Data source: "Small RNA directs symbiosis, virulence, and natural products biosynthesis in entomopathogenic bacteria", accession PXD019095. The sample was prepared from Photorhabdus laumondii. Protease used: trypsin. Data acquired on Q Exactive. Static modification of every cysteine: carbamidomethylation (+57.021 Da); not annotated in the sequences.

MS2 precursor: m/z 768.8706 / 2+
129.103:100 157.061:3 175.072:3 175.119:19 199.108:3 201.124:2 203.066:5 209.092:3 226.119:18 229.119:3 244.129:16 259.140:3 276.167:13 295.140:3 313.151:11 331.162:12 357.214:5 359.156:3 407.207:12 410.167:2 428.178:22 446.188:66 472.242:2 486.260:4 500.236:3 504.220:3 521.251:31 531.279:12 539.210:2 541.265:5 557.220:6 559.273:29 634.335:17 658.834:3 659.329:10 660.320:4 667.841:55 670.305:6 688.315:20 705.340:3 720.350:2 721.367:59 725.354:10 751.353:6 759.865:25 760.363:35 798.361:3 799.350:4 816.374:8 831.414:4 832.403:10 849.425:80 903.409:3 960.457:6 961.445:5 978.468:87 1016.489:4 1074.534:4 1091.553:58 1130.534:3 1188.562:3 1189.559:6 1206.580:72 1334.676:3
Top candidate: SDKDLEQSINMTR
Match confidence: 0.99
Elemental formula: C61H105N19O25S | Precursor mass error: +1.1 ppm | Share of listed intensity explained: 85% | Bond coverage: 12 of 12 | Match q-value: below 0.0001 | Species: Photorhabdus laumondii | Precursor neutral mass: 1535.727 Da | Residues whose order the peaks leave open: none
Explained peaks: a2 = 175.072 | y1 = 175.119 | int SI = 201.124 | b2 = 203.066 | int DL = 229.119 | int DK = 244.129 | y2-17 = 259.140 | y2 = 276.167 | b3-18 = 313.151 | b3 = 331.162 | int KDL = 357.214 | int DKD = 359.156 | y3 = 407.207 | b4-18 = 428.178 | b4 = 446.188 | int DKDL = 472.242 | int KDLE = 486.260 | b9-17(2+) = 500.236 | y4-17 = 504.220 | y4 = 521.251 | a5 = 531.279 | b5-18 = 541.265 | b5 = 559.273 | y5 = 634.335 | y11-18(2+) = 658.834 | y11-17(2+) = 659.329 | a6 = 660.320 | y11(2+) = 667.841 | b6-18 = 670.305 | b6 = 688.315 | y6 = 721.367 | y12(2+) = 725.354 | precursor-18(2+) = 759.865 | precursor-17(2+) = 760.363 | b7-18 = 798.361 | b7-17 = 799.350 | b7 = 816.374 | y7-18 = 831.414 | y7-17 = 832.403 | y7 = 849.425 | b8 = 903.409 | y8-18 = 960.457 | y8-17 = 961.445 | y8 = 978.468 | b9 = 1016.489 | y9-17 = 1074.534 | y9 = 1091.553 | b10 = 1130.534 | y10-18 = 1188.562 | y10-17 = 1189.559 | y10 = 1206.580 | y11 = 1334.676